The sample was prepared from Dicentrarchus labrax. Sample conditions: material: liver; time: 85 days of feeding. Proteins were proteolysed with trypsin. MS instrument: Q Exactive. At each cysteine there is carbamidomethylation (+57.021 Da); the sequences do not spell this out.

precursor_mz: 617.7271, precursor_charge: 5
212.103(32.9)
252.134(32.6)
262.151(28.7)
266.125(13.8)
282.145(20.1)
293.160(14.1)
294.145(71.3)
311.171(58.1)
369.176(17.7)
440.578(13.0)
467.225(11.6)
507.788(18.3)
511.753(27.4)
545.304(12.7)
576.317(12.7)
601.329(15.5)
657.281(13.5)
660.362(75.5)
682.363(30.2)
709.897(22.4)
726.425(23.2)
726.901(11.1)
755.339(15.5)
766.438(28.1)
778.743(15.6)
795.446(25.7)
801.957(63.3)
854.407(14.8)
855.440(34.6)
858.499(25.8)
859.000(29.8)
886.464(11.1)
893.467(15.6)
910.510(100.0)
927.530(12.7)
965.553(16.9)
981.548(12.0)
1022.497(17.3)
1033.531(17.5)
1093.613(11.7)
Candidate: NPVPITEYASCHLALVPAHAVVTRPESR (confidence 90%)
Formula: C136H218N40O40S
Theoretical neutral mass: 3083.5975 Da
Bonds covered: 12 of 27
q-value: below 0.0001
What each peak is: 212.103 -> b2, 262.151 -> y2, 293.160 -> b3-18, 294.145 -> b3-17, 311.171 -> b3, 440.578 -> y12^3, 507.788 -> y9^2, 576.317 -> y10^2, 660.362 -> y12^2, 709.897 -> y13^2, 766.438 -> y14^2, 778.743 -> y21^3, 801.957 -> y15^2, 855.440 -> y23^3, 858.499 -> y16^2, 859.000 -> y16^2 13C